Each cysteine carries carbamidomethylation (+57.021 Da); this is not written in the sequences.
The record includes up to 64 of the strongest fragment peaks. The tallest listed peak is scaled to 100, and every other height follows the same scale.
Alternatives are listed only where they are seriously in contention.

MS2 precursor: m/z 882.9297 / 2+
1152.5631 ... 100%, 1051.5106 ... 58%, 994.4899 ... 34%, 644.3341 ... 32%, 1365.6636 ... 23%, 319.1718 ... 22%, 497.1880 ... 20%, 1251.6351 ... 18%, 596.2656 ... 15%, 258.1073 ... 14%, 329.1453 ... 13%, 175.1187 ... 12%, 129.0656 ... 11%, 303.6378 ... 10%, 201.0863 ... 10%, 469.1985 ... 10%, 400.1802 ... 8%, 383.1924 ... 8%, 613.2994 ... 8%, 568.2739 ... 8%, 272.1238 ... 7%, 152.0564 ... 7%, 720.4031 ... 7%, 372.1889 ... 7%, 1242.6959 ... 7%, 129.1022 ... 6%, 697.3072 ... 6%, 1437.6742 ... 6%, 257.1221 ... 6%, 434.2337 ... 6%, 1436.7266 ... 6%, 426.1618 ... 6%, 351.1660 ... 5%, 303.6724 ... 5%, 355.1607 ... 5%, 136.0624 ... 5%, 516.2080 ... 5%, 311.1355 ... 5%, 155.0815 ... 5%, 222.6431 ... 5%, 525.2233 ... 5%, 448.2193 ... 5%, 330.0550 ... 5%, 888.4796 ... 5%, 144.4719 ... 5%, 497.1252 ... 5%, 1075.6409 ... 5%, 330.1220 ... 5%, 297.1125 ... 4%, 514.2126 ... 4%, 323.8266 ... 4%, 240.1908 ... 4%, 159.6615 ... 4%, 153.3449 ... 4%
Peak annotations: 129.0656 b_2 | 155.0815 internal GP | 175.1187 y_1 | 201.0863 internal AE | 257.1221 internal AAN | 258.1073 b_3 | 272.1238 internal AEA | 311.1355 b_4-H2O | 319.1718 y_3 | 329.1453 b_4 | 351.1660 internal PD(-18.01)GV | 372.1889 a_5 | 383.1924 internal PVEG | 400.1802 b_5 | 448.2193 y_4 | 568.2739 y_12-NH3 2+ | 596.2656 b_7-NH3 | 613.2994 b_7 | 644.3341 y_6 | 697.3072 b_8-NH3 | 994.4899 y_10 | 1051.5106 y_11 | 1152.5631 y_12 | 1251.6351 y_13 | 1365.6636 y_14 | 1436.7266 y_15
Peptide: GAEAANVTGPD(-18.01)GVPVEGSR [85%]
Calculated mass: 1763.8438 Da; Precursor error: +0.6 ppm; Intensity explained: 73%; Bond coverage: 12 of 18; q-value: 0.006; Protein's organism: Homo sapiens; Order taken from the database: G1-A2, P10-V13, P14-V15, G17-S18

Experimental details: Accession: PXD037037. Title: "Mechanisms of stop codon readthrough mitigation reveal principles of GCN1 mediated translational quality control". Organisms in this study: Caenorhabditis elegans and Homo sapiens. Proteins were subjected to digestion with trypsin. Fragmentation was carried out by HCD, with Q Exactive HF as the instrument.